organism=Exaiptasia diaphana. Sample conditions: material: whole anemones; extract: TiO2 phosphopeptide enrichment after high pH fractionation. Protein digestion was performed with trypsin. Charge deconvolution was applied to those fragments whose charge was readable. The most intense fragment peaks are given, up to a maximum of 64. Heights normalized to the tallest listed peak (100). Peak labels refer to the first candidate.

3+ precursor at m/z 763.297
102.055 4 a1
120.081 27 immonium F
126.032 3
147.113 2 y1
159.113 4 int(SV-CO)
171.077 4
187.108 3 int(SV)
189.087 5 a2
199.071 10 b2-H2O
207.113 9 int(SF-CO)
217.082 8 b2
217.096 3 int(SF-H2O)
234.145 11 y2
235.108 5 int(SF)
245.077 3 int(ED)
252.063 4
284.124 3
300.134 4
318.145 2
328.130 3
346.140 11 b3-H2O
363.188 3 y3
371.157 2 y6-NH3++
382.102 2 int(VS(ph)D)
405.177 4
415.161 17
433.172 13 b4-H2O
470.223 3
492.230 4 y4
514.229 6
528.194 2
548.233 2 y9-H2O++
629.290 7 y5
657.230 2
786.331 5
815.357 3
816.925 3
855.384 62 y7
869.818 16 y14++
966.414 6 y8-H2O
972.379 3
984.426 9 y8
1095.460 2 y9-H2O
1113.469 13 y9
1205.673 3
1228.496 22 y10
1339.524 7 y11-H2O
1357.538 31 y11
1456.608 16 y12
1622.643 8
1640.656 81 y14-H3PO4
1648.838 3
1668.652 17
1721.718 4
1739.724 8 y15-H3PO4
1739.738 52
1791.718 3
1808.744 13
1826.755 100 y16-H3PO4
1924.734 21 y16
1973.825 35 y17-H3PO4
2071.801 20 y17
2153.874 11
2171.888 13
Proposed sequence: ESFSVS(ph)DVEDEEPEHEESK
ID confidence: good
Close rivals: ESFS(ph)VSDVEDEEPEHEESK - speculative
Localization is not certain.
Calculated monoisotopic mass: 2286.8689 Da; Backbone bonds with an ion: 14 of 18; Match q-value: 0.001